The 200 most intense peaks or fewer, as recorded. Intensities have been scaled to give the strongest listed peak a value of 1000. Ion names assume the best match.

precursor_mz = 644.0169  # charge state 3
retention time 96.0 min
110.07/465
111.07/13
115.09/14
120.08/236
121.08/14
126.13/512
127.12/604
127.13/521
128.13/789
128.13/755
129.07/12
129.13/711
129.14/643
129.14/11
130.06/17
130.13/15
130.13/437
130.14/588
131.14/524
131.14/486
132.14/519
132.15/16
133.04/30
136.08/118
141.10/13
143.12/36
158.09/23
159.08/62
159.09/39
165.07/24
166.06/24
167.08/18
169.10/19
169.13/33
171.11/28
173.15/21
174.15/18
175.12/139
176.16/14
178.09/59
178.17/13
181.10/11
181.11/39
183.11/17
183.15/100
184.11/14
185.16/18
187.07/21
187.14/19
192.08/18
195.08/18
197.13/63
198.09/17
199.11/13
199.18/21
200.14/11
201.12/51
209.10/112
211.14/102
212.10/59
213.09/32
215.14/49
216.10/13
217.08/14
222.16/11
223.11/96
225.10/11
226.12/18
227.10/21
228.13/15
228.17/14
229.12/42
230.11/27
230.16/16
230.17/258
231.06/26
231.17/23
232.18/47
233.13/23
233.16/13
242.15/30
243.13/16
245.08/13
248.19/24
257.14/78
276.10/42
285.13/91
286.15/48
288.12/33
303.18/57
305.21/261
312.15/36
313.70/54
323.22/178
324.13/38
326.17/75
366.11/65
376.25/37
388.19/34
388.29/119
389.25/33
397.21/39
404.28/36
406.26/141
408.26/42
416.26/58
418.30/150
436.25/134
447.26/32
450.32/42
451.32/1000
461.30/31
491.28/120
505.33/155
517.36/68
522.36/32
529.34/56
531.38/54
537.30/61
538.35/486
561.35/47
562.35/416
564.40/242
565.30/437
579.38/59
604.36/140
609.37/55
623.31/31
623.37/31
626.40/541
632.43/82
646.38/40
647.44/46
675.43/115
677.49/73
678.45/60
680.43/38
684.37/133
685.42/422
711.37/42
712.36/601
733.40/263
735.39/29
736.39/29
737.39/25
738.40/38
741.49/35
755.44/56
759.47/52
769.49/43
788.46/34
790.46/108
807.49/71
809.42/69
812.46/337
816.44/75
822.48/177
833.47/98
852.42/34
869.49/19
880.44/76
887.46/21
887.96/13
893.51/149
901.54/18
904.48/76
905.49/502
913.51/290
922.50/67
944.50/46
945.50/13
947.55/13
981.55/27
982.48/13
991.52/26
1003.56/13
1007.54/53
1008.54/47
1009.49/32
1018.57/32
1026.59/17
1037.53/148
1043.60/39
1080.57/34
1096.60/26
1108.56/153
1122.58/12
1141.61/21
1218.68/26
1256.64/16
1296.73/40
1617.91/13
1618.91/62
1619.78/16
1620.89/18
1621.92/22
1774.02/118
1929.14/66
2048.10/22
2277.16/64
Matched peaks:
imm(H): 110.07
imm(H) M+1: 111.07
imm(F): 120.08
imm(F) M+1: 121.08
tag reporter: 126.13
tag reporter: 127.12
tag reporter: 127.13
tag reporter: 128.13
tag reporter: 128.13
tag reporter: 129.13
tag reporter: 129.14
tag reporter: 129.14
tag reporter: 130.13
tag reporter: 130.13
tag reporter: 130.14
tag reporter: 131.14
tag reporter: 131.14
tag reporter: 132.14
tag reporter: 132.15
cleaved tag: 305.21
internal N[Deamidated]AH: 324.13
internal PLN[Deamidated]: 326.17
internal PLN[Deamidated]A: 397.21
a1: 408.26
b1: 436.25
y5 2+: 447.26
y1: 451.32
a2: 537.30
y2: 538.35
b2: 565.30
b8 2+: 623.31
a3: 684.37
y3: 685.42
b3: 712.36
b4: 809.42
y4: 822.48
y5: 893.51
b5-H2O: 904.48
b5: 922.50
y6-NH3: 991.52
b6: 1037.53
a7: 1080.57
b7: 1108.56
y8: 1218.68
Hits:
1. [TMTpro]-MEFPLN[Deamidated]AHFSK[TMTpro] - near certain
Molecular formula: C77[13C]14H138N16[15N]4O23S | Error: -1.4 ppm | Matched intensity: 57% | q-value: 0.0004 | From protein: Collagen alpha-3(VI) chain (Col6a3, E9PWQ3) | Organism: Mus musculus | Measured neutral mass: 1929.029 Da | Residues the ladder does not order: none

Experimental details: The sample under study is from Mus musculus. Recorded for this sample: material: chondrocytes; extract: total protein (unenriched); fraction: 10. Cleavage enzyme: trypsin. The instrument used was Orbitrap Fusion Lumos.